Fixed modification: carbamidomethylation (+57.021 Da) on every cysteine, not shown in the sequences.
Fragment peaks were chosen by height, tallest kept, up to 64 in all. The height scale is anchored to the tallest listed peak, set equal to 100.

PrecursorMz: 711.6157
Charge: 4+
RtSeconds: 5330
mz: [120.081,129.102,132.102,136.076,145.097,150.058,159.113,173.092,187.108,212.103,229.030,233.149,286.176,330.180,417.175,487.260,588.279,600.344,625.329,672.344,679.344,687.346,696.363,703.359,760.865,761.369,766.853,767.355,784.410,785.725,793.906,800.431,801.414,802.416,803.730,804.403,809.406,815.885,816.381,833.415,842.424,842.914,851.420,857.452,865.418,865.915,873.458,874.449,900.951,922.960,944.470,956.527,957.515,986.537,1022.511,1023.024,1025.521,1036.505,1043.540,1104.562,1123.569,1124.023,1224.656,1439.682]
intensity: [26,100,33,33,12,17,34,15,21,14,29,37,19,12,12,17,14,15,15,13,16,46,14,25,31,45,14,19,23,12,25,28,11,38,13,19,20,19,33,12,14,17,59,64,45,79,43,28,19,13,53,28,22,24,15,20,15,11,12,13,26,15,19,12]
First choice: KLGCEVLGVSVDSQFTHLAW(ox)INTPR (confidence 90%)
Mods: oxidation on W20; Formula: C126H199N35O38S; Calculated monoisotopic mass: 2842.4436 Da; Precursor error: -3.5 ppm; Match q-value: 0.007
Marked peaks:
| m/z | ion |
|---|---|
| 120.081 | immonium F |
| 286.176 | int VSV |
| 487.260 | y(4) |
| 588.279 | b(5) |
| 600.344 | y(5) |
| 687.346 | b(6) |
| 784.410 | y(6)-H2O |
| 793.906 | y(13)(2+) |
| 800.431 | b(7) |
| 802.416 | y(6) |
| 842.914 | y(14)-NH3(2+) |
| 851.420 | y(14)(2+) |
| 857.452 | b(8) |
| 873.458 | y(7) |
| 900.951 | y(15)(2+) |
| 944.470 | y(16)(2+) |
| 956.527 | b(9) |
| 986.537 | y(8) |
| 1022.511 | y(18)(2+) |
| 1043.540 | b(10) |
| 1224.656 | y(10) |

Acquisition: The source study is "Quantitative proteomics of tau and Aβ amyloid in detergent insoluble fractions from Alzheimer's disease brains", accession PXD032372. In terms of species, the sample is from Homo sapiens. Recorded for this sample: material: frontal cortex; clinical group: Alzheimer's disease. Protein cleavage by Lys-N. The instrument in this experiment was Orbitrap Eclipse; ions were fragmented by HCD.